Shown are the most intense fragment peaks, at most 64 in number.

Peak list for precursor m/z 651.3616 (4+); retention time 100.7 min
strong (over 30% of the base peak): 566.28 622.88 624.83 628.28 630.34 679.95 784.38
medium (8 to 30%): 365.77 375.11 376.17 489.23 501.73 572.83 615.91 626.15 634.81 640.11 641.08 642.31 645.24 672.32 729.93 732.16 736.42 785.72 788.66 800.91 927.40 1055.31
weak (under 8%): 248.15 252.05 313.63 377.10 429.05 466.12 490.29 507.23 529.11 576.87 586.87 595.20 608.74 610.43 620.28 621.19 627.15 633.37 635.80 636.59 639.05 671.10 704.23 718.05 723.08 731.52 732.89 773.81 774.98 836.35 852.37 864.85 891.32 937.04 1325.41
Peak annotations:
365.77 → y4²⁺
376.17 → y1
377.10 → y1 isotope
501.73 → b7²⁺
566.28 → b8²⁺
572.83 → y8²⁺
622.88 → b9²⁺
630.34 → y9²⁺
672.32 → b10²⁺
679.95 → y10²⁺
729.93 → b11²⁺
736.42 → y11²⁺
800.91 → y12²⁺
937.04 → b15²⁺
Rank 1: (+229.16)-GH(+57.02)YTEGAELVDSVLDVVRK(+229.16), 0.65 / (+229.16)-GHYTE(+57.02)GAELVDSVLDVVRK(+229.16), 0.05
The peaks do not settle the modification site.
Observed mass: 2601.417 Da

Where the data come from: Sample species: Mus musculus. Digestion protease: trypsin. The spectra were recorded with CID fragmentation. Low-resolution MS/MS; allow 0.5 m/z on fragment masses.